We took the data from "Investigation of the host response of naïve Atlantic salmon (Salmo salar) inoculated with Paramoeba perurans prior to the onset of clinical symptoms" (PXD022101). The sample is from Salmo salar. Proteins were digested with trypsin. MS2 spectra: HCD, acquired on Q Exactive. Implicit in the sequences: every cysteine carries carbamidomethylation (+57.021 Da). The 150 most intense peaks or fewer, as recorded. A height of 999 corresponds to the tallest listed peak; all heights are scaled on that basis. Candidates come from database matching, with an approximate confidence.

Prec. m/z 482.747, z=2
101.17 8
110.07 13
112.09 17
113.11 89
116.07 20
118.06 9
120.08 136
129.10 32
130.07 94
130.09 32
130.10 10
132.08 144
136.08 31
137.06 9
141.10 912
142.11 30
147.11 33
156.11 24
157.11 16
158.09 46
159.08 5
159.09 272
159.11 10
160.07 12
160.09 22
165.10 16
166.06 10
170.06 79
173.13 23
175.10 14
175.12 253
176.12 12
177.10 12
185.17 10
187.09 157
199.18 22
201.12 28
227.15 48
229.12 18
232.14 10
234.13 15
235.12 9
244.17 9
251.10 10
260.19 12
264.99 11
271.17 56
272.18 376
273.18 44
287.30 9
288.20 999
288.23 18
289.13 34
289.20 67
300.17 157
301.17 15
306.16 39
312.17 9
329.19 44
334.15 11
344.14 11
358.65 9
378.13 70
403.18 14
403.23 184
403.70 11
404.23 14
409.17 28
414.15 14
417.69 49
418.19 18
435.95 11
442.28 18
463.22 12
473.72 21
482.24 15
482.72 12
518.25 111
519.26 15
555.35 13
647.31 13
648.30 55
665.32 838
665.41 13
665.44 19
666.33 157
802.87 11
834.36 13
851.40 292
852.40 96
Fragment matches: y1 = 175.12, y2 = 288.20, y3 = 403.23, y4 = 518.25, y5 = 665.32, y6 = 851.40, b2 = 300.17, y1-H2O = 157.11, y1-NH3 = 158.09, y2-NH3 = 271.17, y5-H2O = 647.31, y5-NH3 = 648.30, y6-NH3(2+) = 417.69, a2 = 272.18, internal DL-CO = 201.12, internal DL = 229.12, internal WF-CO = 306.16, internal WF = 334.15, internal DDL = 344.14, internal FDD = 378.13, immonium R-NH3 = 112.09, immonium F = 120.08, immonium W = 159.09, immonium W iso1 = 160.09, y1 iso1 = 176.12, a2 iso1 = 273.18, y2 iso1 = 289.20, b2 iso1 = 301.17, y3 iso1 = 404.23, y6-NH3(2+) iso1 = 418.19, y4 iso1 = 519.26, y5 iso1 = 666.33, y6 iso1 = 852.40
ID: IWFDDLR
Certainty: almost certain, 99%
Elemental formula: C46H65N11O12; Matched intensity: 66%; Bonds covered: 6 of 6; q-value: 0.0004; Protein: Macrophage receptor MARCO-like isoform X1 (LOC106582060, A0A1S3NXV2); Species: Salmo salar; Observed mass: 963.479 Da